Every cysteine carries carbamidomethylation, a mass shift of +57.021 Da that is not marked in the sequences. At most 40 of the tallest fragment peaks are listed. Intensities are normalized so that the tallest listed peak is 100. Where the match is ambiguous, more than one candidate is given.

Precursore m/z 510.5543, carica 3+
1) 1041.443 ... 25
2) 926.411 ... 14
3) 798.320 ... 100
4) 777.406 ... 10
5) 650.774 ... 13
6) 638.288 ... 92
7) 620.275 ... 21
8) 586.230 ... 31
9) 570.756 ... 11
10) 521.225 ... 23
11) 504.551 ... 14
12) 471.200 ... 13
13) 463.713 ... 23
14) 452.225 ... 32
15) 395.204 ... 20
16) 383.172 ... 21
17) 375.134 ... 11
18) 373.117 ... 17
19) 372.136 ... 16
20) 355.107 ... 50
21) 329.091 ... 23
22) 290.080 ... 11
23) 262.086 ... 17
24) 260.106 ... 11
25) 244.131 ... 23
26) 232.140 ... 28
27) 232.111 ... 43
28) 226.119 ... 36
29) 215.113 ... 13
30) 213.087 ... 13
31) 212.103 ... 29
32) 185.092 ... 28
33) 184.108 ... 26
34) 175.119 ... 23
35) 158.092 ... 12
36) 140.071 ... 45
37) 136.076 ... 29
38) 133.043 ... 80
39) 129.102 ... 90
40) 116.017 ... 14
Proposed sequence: QTCVDKCEGGYGR
Match confidence: firm
Mods: only the fixed ones
Formula: C60H96N20O23S2
Theoretical neutral mass: 1528.6399 Da
Explained intensity: 70%
Species: Dreissena polymorpha
Stretches of unproven order: Q1-T2, E8-G9
Peak labels: {"133.043": "imm(C(cam))", "136.076": "imm(Y)", "158.092": "y1-NH3", "175.119": "y1", "212.103": "b2-H2O", "213.087": "b2-NH3", "215.113": "y2-NH3", "232.111": "CV-CO internal", "232.140": "y2", "244.131": "DK internal", "260.106": "CV internal", "262.086": "TC internal", "290.080": "CE internal", "372.136": "b3-H2O", "373.117": "b3-NH3", "375.134": "CVD internal", "395.204": "y3", "452.225": "y4", "463.713": "y8++", "471.200": "b4-H2O", "504.551": "p-H2O+++", "521.225": "y9++", "570.756": "y10++", "586.230": "b5-H2O", "620.275": "y6-H2O", "638.288": "y6", "650.774": "y11++", "798.320": "y7", "926.411": "y8", "1041.443": "y9"}

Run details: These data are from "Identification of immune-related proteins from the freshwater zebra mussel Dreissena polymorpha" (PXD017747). In terms of species, the sample is from Dreissena polymorpha. Digestion was done with trypsin. Spectrometer: Q Exactive HF.